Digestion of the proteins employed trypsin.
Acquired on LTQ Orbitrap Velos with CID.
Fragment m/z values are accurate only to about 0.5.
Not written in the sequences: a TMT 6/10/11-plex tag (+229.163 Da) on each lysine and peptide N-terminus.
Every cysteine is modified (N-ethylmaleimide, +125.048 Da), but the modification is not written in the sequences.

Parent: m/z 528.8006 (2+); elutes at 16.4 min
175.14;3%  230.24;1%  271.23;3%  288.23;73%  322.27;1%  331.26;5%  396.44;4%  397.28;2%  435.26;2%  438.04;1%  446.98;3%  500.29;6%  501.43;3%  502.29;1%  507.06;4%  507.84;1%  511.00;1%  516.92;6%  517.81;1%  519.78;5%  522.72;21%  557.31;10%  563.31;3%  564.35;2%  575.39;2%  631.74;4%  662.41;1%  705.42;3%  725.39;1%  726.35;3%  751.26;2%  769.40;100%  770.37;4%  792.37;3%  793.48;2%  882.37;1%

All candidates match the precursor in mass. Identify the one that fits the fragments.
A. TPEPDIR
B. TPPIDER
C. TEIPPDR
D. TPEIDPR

The answer is A. Number of matched b and y ions: 8 for A, 4 for B, 4 for C and 6 for D.

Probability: 85%
Ions assigned: 175.14 [y1+], 271.23 [y2-NH3+], 288.23 [y2+], 331.26 [b1+], 500.29 [y4+], 519.78 [precursor-H2O++], 557.31 [b3+], 726.35 [y6+], 769.40 [b5+], 770.37 [b5+ isotope]